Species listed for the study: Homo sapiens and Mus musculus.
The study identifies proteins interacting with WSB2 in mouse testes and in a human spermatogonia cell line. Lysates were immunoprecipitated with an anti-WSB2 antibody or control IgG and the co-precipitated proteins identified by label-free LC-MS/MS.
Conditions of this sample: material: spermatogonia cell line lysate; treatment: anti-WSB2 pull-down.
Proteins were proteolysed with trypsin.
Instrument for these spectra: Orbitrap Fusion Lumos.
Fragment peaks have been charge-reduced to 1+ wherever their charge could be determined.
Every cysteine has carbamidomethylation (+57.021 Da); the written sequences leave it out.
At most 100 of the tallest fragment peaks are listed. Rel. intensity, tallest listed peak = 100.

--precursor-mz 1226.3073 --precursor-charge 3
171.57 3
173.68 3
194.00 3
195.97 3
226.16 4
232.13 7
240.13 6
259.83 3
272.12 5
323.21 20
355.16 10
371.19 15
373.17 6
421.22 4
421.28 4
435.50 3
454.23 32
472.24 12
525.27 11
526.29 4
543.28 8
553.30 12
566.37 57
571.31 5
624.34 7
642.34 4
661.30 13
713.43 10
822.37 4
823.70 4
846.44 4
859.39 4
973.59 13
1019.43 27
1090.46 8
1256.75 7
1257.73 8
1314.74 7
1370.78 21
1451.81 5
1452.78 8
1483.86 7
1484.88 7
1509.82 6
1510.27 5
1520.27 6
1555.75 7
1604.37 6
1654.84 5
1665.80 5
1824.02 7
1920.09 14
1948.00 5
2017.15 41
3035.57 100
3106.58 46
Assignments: 566.37 [y(5)+] | 713.43 [y(6)+ +F] | 973.59 [y(8)+ +FI] | 1256.75 [y(11)+ +PSV] | 1370.78 [y(13)+ +GG] | 1483.86 [y(14)+ +L] | 1920.09 [y(18)+] | 2017.15 [y(19)+ +P] | 3035.57 [y(28)+] | 3106.58 [y(29)+ +A] | 371.19 [b(3)+ +VDK[Formyl]] | 472.24 [b(4)+ +T] | 571.31 [b(5)+ +V] | 642.34 [b(6)+ +A] | 226.16 [y(2)-H2O+] | 454.23 [b(4)-H2O+] | 553.30 [b(5)-H2O+] | 624.34 [b(6)-H2O+] | 822.37 [b(15)-NH3++] | 272.12 [internal-DK[Formyl]] | 323.21 [internal-PPK] | 355.16 [internal-DK[Formyl]T-H2O] | 373.17 [internal-DK[Formyl]T] | 661.30 [internal-PSTCSK]
Possible peptides:
- VDK[Formyl]TVAPSTCSKPTCPPPELLGGPSVFIFPPKPK [40%]
Observed mass: 3675.900 Da